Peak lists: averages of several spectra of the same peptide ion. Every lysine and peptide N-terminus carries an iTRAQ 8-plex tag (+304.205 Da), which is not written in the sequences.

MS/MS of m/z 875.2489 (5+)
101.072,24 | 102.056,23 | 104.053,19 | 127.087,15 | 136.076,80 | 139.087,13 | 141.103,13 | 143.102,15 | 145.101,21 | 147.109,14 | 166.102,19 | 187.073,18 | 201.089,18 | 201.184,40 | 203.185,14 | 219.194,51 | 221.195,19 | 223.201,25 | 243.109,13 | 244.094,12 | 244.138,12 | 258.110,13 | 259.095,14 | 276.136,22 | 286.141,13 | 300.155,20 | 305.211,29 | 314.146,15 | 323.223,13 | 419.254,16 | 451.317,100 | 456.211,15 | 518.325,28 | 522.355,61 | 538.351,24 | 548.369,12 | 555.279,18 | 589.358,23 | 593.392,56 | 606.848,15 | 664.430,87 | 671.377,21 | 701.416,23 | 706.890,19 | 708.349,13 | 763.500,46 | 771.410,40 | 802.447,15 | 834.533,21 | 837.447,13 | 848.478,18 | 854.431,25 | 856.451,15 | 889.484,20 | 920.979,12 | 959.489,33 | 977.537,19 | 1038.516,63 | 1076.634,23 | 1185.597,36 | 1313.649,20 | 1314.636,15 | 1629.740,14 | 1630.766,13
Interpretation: NVAGNDYFQTTNPATGEVLADVASGGEAEINQAVAAAK
Probability correct: 90%
Could also be: n/a
Theoretical neutral mass: 4371.2080 Da; Intensity explained: 58%; Order not shown by the fragments: G4-Y7, T10-I30, N31-Q32
Labelled peaks:
ion	m/z
y1	451.317
y4	664.430
imm(Y)	136.076
b7	1038.516
y2	522.355
y3	593.392
y5	763.500
b8	1185.597
tag ion	305.211
b2	518.325
imm(Q)	101.072
b3	589.358
imm(E)	102.056
y8	1076.634
int(FQ)	276.136
y6	834.533
int(LAD)	300.155
b9	1313.649
int(GE)	187.073
int(EA)	201.089
int(PATGEV)	555.279
b1	419.254
b9 isotope	1314.636
int(PATGE)	456.211
int(NQA)	314.146
int(NQ)	243.109
int(GEV)	286.141
int(GEA)	258.110
int(GGE)	244.094

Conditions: The sample comes from Escherichia coli. Which fragmentation method? HCD.